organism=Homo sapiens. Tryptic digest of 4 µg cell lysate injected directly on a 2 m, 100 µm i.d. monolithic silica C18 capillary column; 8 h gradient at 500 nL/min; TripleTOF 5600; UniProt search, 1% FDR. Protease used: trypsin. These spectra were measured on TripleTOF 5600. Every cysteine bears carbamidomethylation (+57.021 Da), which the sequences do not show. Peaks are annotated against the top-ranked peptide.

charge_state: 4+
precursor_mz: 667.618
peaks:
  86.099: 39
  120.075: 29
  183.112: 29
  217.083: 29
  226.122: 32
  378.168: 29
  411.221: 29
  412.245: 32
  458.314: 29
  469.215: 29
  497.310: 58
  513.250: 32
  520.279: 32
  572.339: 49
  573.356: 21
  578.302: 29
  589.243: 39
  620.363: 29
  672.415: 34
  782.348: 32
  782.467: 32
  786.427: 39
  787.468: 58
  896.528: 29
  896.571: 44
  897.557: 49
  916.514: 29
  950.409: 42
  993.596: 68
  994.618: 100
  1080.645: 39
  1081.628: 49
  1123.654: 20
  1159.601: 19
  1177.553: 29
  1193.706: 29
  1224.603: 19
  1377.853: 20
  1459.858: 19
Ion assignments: 993.596 y9, 497.310 y9(2+), 896.571 y8, 950.409 b11, 1080.645 y10, 86.099 imm. L/I, 782.467 y7-17, 1177.553 b13, 1193.706 y11, 1377.853 y13
Proposed sequence: GFGGAMTDAAALNILALSPPAQNLLLK (90%)
Mods: none | Formula: C120H199N31O35S | Monoisotopic mass: 2666.4466 Da | Matched intensity: 29% | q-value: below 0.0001 | Protein match: Lysosomal acid glucosylceramidase (GBA1, P04062) | Location: 119-145 | Stretches of unproven order: G1-A11, L12-N13, L15-A16, P20-K27